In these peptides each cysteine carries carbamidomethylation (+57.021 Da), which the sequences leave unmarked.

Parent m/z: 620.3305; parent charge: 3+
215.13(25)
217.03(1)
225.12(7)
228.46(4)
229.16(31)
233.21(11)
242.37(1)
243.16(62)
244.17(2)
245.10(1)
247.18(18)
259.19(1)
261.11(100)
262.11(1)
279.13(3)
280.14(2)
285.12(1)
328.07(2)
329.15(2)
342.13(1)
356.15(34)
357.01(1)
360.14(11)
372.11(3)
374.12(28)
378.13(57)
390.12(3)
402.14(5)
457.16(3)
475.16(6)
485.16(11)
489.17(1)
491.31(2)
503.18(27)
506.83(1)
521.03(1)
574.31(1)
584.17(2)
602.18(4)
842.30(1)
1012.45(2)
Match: IEVDNHIANQITNHIK
ID confidence: 0.60
Observed mass: 1857.970 Da
Marked peaks: 243.16 -> b2, 229.16 -> b4++, 215.13 -> a2, 225.12 -> b2-H2O, 457.16 -> b4

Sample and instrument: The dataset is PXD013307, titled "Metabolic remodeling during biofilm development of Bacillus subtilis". Sample organism: Bacillus subtilis subsp. subtilis NCIB 3610 = ATCC 6051 = DSM 10. Sample details: strain: NCIB 3610; material: pellicle biofilm cells; time: 28 h. Proteins were subjected to digestion with trypsin. Fragmentation used: HCD. Expect fragment mass errors of up to 0.5 m/z.